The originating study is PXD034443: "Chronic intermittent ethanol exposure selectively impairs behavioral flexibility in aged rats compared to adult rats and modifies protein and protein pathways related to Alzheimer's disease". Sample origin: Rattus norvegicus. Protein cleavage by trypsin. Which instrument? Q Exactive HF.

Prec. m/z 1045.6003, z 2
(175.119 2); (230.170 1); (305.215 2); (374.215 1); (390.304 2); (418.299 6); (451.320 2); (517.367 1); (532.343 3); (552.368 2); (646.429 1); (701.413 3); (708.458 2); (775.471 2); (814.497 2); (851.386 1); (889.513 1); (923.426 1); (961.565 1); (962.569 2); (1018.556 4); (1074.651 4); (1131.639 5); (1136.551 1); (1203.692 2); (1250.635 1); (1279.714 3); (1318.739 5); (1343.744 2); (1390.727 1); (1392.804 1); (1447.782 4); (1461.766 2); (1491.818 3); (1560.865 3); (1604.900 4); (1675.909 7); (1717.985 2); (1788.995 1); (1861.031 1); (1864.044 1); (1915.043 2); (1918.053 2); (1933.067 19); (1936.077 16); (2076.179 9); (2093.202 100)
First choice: [TMTpro]-LNLENEIFIGGLVGAAR
Reliability: 90%
Matched intensity: 6% | Source protein: Contactin-associated protein 1 (Cntnap1, P97846) | Location: 296-312 | Residues whose order the peaks leave open: L3-V13, G14-A16
Ions assigned: 175.119 is y1, 305.215 is cleaved tag, 374.215 is y4, 390.304 is a1, 418.299 is b1, 532.343 is b2
Probable second peptide in the scan: [TMTpro]-LVWQQSSQEAPVMVITLASDASSQTR [z=3] - 517.367 is b2, 851.386 is y8, 1136.551 is y11, 1390.727 is b9, 1461.766 is b10